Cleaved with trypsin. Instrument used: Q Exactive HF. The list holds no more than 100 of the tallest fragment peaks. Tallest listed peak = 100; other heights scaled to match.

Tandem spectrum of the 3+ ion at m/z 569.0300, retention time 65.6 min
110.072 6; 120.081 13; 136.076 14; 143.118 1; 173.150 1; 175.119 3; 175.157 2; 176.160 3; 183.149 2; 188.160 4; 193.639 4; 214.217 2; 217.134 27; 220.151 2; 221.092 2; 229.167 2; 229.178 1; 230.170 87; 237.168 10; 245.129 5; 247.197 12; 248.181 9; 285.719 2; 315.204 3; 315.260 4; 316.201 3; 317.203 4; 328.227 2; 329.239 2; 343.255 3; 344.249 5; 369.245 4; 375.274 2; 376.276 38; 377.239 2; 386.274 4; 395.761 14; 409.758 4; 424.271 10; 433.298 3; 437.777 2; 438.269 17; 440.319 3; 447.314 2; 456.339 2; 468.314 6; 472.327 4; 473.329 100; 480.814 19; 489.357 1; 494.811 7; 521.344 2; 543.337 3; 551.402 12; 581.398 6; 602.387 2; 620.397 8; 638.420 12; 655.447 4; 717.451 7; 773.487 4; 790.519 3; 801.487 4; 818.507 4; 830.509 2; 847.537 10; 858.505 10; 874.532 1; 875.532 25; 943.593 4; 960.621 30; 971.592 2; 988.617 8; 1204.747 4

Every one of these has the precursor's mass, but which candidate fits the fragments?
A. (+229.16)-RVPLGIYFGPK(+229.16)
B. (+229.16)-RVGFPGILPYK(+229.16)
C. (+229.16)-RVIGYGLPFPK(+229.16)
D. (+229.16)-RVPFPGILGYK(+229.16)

Choice C ((+229.16)-RVIGYGLPFPK(+229.16)). How many b and y ions does each candidate match? 6 for A, 3 for B, 16 for C and 3 for D.

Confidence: 90%
Peak assignments: 473.329 y2; 230.170 tag ion; 376.276 y1; 960.621 a7; 217.134 int(PF-CO); 875.532 b6; 438.269 b6++; 136.076 imm. Y; 120.081 imm. F; 638.420 b4-NH3; 237.168 y2++; 858.505 b6-NH3; 847.537 a6; 620.397 y3; 988.617 b7; 494.811 b7++; 717.451 y4; 581.398 b3-NH3; 468.314 b2-NH3; 245.129 int(PF); 801.487 b5-NH3; 386.274 b1; 409.758 b5++; 818.507 b5; 655.447 b4; 193.639 b1++; 543.337 b8++; 790.519 a5; 328.227 b4++; 971.592 b7-NH3; 602.387 y3-H2O; 221.092 int(GY)